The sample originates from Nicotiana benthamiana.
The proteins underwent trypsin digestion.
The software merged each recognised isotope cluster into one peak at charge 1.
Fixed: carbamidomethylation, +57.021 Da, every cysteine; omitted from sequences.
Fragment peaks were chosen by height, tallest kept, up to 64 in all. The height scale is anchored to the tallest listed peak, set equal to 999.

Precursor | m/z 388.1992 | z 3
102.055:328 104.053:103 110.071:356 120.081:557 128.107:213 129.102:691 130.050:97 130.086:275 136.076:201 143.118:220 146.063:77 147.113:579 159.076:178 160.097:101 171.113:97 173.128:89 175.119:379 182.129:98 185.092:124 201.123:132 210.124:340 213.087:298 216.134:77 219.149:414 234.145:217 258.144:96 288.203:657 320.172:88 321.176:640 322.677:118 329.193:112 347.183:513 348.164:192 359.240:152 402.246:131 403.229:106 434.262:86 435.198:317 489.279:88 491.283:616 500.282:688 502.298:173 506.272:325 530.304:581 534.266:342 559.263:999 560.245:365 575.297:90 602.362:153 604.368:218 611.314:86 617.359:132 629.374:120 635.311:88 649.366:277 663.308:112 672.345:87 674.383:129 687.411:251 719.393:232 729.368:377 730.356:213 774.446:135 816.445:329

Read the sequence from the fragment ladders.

With m/z 388.1992 and charge 3+, the precursor has a neutral mass of 1161.576 Da.

From a start of water plus a proton (19.018), the y ions read from the C-terminal end:
y1 175.119: +156.101 = R
y2 288.203: +113.084 = L/I
y3 403.229: +115.026 = D
y4 500.282: +97.053 = P
The whole peptide (MH+) lies 662.30 above the last y ion, matching an open gap

Reading from the N-terminal end, the b series starts at a proton (1.007):
b2 320.172: +319.165 = possibly R + Y
b3 435.198: +115.026 = D
b4 534.266: +99.068 = V
b5 663.308: +129.042 = E

These singly charged ions give only part of the sequence: [319.165]DVEPDLR. I and L are not distinguished.

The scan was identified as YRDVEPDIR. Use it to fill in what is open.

Gap 319.165 -> YR (319.164)
The whole peptide comes to 1161.578 Da, against 1161.576 measured.

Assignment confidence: 99%
Fragment assignments: 500.282 is y4, 288.203 is y2, 175.119 is y1, 534.266 is b4, 102.055 is imm. E, 506.272 is a4, 435.198 is b3, 136.076 is imm. Y, 663.308 is b5, 403.229 is y3, 320.172 is b2, 635.311 is a5, 611.314 is y5-H2O